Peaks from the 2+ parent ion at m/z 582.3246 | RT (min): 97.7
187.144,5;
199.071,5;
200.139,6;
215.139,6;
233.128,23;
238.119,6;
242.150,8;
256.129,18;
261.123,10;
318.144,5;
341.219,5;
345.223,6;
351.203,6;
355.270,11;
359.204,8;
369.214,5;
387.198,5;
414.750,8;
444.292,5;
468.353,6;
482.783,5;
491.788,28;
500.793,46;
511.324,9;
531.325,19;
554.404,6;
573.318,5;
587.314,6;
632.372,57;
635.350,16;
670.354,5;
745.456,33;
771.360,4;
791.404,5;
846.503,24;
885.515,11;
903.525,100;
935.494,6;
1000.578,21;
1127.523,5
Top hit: YPGTLTSVGIR (near certain)
Elemental formula: C52H86N14O16 | Intensity explained: 78% | Taxon: Chlorobaculum tepidum | Stretches of unproven order: G9-R11
Peak assignments:
y9	903.525
y6	632.372
y10++	500.793
y7	745.456
y10-H2O++	491.788
y8	846.503
a2	233.128
y10	1000.578
y5	531.325
internal PGT	256.129
y9-H2O	885.515
b2	261.123
y8-H2O++	414.750
internal TL	215.139
y3	345.223
internal PGT-H2O	238.119
y4	444.292
b3	318.144
precursor-H2O++	573.318
internal TL-CO	187.144
internal PGTL	369.214

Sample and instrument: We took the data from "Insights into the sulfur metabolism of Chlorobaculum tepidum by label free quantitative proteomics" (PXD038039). Taxon: Chlorobaculum tepidum TLS. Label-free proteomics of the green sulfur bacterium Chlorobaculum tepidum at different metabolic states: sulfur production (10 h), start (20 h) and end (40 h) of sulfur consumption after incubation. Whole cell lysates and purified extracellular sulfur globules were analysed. Sample conditions: material: whole cell lysate; time: 40 hours post incubation. The digestion used trypsin. Fragmented by HCD.